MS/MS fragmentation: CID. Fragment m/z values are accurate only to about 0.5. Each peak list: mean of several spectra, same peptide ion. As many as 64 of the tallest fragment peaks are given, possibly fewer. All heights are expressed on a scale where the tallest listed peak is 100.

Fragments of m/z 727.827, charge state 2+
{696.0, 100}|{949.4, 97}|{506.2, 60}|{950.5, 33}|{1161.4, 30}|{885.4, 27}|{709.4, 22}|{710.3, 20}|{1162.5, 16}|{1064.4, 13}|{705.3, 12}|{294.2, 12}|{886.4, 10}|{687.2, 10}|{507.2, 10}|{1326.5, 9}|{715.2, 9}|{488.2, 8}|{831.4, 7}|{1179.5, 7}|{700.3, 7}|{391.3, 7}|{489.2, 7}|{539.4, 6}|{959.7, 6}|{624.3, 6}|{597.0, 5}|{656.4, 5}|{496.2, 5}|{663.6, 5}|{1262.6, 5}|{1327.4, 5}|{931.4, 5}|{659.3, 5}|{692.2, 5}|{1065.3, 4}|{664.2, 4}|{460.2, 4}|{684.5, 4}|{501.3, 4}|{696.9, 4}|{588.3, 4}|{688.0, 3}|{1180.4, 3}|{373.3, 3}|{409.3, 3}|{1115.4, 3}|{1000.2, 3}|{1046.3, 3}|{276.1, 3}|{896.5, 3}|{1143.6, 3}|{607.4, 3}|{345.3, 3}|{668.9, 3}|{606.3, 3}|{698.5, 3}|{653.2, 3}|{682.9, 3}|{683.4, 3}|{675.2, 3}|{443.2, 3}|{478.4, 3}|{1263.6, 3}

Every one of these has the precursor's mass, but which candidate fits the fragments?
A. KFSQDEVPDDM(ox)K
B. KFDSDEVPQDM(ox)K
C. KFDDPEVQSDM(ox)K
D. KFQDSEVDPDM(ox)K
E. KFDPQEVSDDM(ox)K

C, which is KFDDPEVQSDM(ox)K. Looking at matched b and y ions, we get 10 for A, 13 for B, 16 for C, 11 for D and 14 for E.

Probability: 0.99
Fragment matches:
y8	949.4
b4	506.2
y8 iso1	950.5
b10	1161.4
y9	1064.4
y6-18	705.3
y2	294.2
b4 iso1	507.2
y11	1326.5
b6-17	715.2
b4-18	488.2
b7	831.4
y10	1179.5
y5	624.3
y4	496.2
y11 iso1	1327.4
y9 iso1	1065.3
y10 iso1	1180.4
b3-18	373.3
y3	409.3
b10-18	1143.6
y5-18	606.3